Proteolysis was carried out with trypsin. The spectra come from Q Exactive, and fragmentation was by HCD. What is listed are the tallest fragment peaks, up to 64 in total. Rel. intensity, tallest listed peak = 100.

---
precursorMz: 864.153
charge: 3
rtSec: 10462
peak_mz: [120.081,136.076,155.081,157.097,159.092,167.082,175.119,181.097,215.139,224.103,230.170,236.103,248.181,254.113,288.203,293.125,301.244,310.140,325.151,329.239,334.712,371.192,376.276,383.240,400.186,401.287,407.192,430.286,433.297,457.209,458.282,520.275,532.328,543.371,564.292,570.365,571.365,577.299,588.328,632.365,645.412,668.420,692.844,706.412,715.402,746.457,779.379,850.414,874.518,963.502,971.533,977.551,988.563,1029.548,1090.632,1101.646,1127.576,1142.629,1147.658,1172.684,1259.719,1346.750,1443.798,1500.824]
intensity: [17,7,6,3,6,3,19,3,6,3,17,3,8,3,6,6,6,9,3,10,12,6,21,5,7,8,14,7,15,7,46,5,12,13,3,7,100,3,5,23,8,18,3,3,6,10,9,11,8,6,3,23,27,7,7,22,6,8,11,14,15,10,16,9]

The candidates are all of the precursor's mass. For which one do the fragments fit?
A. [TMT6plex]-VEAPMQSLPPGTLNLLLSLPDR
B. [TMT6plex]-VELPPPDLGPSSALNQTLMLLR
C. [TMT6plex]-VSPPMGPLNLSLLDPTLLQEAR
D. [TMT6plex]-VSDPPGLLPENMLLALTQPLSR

The answer is B, [TMT6plex]-VELPPPDLGPSSALNQTLMLLR. Ion types: b and y; matched: 3 for A, 21 for B, 2 for C and 2 for D.

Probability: 99%
Ions assigned: y1 (175.119), y2 (288.203), y3 (401.287), y4 (532.328), y5 (645.412), y6 (746.457), y7 (874.518), y8 (988.563), y9 (1101.646), y10 (1172.684), y11 (1259.719), y12 (1346.750), y13 (1443.798), y14 (1500.824), b1 (329.239), b2 (458.282), b3 (571.365), b4 (668.420), b7 (977.551), b8 (1090.632), b9 (1147.658), y8-NH3 (971.533), a1 (301.244), a2 (430.286), a3 (543.371), internal GP (155.081), internal TL (215.139), internal PPD (310.140), internal PPPD (407.192), internal PPPDL (520.275), internal PPPDLG (577.299), intact tag (230.170)